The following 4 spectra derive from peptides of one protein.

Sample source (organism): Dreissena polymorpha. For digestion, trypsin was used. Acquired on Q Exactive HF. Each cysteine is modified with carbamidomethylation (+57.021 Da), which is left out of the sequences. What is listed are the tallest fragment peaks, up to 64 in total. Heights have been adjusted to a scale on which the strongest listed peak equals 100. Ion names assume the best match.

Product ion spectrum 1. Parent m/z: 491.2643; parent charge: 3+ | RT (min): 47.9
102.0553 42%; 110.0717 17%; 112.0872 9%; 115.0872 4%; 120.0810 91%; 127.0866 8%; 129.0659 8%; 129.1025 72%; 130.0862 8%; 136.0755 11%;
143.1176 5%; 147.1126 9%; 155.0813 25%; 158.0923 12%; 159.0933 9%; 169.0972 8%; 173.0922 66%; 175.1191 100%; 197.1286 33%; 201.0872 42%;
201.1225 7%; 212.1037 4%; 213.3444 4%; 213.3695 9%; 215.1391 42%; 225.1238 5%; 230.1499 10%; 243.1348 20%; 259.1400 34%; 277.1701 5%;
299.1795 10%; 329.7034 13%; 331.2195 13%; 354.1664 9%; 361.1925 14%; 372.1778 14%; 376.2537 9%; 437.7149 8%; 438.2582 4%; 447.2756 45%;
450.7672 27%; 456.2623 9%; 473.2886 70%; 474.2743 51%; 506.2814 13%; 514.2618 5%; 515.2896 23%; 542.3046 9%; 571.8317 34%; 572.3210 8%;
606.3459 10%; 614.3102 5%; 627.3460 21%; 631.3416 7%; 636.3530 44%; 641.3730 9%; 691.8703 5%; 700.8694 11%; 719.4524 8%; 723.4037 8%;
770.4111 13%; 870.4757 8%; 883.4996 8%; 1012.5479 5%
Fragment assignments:
175.1191	y1 +R
331.2195	y2 +R
329.7034	y5 2+ +VVE
450.7672	y7 2+ +IE
515.2896	y8 2+ +E
571.8317	y9 2+ +I
636.3530	y10 2+ +E
700.8694	y11 2+ +E
201.0872	b2 +AE
158.0923	y1-NH3
542.3046	y4-NH3
641.3730	y5-NH3
770.4111	y6-NH3
883.4996	y7-NH3
1012.5479	y8-NH3
506.2814	y8-H2O 2+
627.3460	y10-H2O 2+
691.8703	y11-H2O 2+
173.0922	a2
354.1664	int. EEI-H2O
372.1778	int. EEI
102.0553	imm. E
112.0872	imm. R-NH3
Hits:
1. AEEIEIEVVERR (confidence 0.99)

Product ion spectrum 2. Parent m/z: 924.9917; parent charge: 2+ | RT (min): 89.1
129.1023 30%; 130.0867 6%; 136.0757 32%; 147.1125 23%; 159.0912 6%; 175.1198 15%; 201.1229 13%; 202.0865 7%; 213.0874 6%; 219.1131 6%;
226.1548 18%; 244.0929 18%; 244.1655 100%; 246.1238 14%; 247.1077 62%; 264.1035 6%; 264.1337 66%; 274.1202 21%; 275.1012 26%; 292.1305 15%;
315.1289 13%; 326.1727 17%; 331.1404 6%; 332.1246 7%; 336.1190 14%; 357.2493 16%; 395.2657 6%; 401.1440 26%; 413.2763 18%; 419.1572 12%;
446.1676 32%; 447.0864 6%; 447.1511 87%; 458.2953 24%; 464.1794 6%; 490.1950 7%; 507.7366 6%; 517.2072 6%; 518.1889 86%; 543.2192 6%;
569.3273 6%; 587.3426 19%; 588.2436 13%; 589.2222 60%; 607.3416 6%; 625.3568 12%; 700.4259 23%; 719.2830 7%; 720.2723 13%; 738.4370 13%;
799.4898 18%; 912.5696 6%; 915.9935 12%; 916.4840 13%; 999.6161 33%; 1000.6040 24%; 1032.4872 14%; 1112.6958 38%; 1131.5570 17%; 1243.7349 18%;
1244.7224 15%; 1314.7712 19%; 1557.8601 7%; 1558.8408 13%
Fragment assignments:
147.1125	y1 +K
244.1655	y2 +P
357.2493	y3 +L
458.2953	y4 +T
587.3426	y5 +E
700.4259	y6 +L
799.4898	y7 +V
912.5696	y8 +L
999.6161	y9 +S
1112.6958	y10 +L
1243.7349	y11 +M
1314.7712	y12 +A
1557.8601	y15 +GDA
292.1305	b2 +QY
464.1794	b4 +GD
129.1023	y1-H2O
130.0867	y1-NH3
226.1548	y2-H2O
569.3273	y5-H2O
274.1202	b2-H2O
275.1012	b2-NH3
331.1404	b3-H2O
332.1246	b3-NH3
446.1676	b4-H2O
447.1511	b4-NH3
517.2072	b5-H2O
518.1889	b5-NH3
588.2436	b6-H2O
589.2222	b6-NH3
719.2830	b7-H2O
720.2723	b7-NH3
1032.4872	b10-H2O
1131.5570	b11-H2O
264.1337	a2
915.9935	prec-H2O 2+
916.4840	prec-NH3 2+
201.1229	int. LS
244.0929	int. GDA
315.1289	int. GDAA
336.1190	int. YGD
413.2763	int. LSLV
136.0757	imm. Y
Hits:
1. QYGDAAMLSLVLETLPK (confidence 0.99)

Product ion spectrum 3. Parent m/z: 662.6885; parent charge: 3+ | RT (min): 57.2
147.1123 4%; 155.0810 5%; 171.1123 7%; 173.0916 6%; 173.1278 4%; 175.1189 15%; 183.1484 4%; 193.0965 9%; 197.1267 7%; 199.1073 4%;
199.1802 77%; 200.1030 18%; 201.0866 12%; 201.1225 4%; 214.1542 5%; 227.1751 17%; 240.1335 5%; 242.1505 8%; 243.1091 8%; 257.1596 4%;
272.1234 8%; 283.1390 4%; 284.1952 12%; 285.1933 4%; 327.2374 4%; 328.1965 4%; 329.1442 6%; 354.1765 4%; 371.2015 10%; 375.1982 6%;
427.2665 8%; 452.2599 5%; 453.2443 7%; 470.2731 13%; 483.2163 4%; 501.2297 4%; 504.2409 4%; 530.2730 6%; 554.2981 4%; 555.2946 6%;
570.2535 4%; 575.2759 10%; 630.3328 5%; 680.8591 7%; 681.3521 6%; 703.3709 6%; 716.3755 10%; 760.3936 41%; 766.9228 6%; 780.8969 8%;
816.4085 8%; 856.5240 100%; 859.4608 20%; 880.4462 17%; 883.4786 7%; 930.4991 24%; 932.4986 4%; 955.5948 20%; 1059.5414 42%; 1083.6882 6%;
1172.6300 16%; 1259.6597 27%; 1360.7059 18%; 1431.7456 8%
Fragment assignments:
175.1189	y1 +R
375.1982	y3 +AE
504.2409	y4 +E
575.2759	y5 +A
703.3709	y6 +K
760.3936	y7 +G
859.4608	y8 +V
930.4991	y9 +A
1059.5414	y10 +E
530.2730	y10 2+
1172.6300	y11 +I
1259.6597	y12 +S
630.3328	y12 2+
1360.7059	y13 +T
680.8591	y13 2+
1431.7456	y14 +A
716.3755	y14 2+
780.8969	y15 2+ +E
816.4085	y16 2+ +A
880.4462	y18 2+ +GA
227.1751	b2 +LI
284.1952	b3 +G
199.1802	a2
155.0810	int. AT-H2O
171.1123	int. IG
173.0916	int. AT
173.1278	int. SI-CO
200.1030	int. GAA
201.0866	int. AE
201.1225	int. SI
242.1505	int. IGA
257.1596	int. GKA
272.1234	int. AAE
285.1933	int. VGK
329.1442	int. GAAE
Hits:
1. LIGAAEATSIEAVGKAEAER (confidence 0.99)

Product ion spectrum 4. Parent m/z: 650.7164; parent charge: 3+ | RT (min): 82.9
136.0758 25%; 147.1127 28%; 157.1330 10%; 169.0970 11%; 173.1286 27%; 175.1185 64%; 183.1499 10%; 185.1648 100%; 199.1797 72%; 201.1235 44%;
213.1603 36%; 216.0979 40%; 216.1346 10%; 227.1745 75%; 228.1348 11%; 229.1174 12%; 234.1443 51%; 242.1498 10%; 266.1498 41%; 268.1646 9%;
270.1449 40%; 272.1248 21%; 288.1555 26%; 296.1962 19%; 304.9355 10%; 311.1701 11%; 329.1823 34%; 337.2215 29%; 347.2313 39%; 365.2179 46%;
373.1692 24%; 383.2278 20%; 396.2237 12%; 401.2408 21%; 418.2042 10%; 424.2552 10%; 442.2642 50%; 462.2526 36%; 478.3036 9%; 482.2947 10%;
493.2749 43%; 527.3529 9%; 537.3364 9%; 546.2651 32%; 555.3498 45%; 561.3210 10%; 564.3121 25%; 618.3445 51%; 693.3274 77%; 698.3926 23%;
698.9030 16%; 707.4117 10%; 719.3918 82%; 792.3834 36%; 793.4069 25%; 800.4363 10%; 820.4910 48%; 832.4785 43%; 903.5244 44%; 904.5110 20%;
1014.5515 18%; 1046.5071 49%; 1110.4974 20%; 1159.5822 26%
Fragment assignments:
147.1127	y1 +K
234.1443	y2 +S
347.2313	y3 +L
462.2526	y4 +D
561.3210	y5 +V
618.3445	y6 +G
719.3918	y7 +T
832.4785	y8 +L
903.5244	y9 +A
698.3926	y14 2+
227.1745	b2 +LL
442.2642	b4 +SQ
555.3498	b5 +L
820.4910	b8 +PPA
216.1346	y2-H2O
1014.5515	y10-NH3
296.1962	b3-H2O
424.2552	b4-H2O
537.3364	b5-H2O
199.1797	a2
527.3529	a5
266.1498	int. PPA
268.1646	int. PAV
272.1248	int. GVD
311.1701	int. LSQ-H2O
329.1823	int. LSQ
365.2179	int. PPAV
373.1692	int. TGVD
396.2237	int. PAVQ
493.2749	int. PPAVQ
564.3121	int. PPAVQA
Hits:
1. LLSQLPPAVQALTGVDLSK (confidence 0.99)
Probably mixed in: VISSILLLGNM[+15.9949]VFQQDR, charge 3, m/z 650.36; its peaks: y1 175.1185, b2 213.1603, y3 418.2042, y4 546.2651, y5 693.3274, y9 1110.4974

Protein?
Band 7 domain-containing protein (DPMN_008457, A0A9D4RZP2).

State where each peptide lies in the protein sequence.
AEEIEIEVVERR (254-265), LIGAAEATSIEAVGKAEAER (321-340), QYGDAAMLSLVLETLPK (350-366), LLSQLPPAVQALTGVDLSK (396-414).

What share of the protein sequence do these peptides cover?
68 of 425 amino acid residues (16%).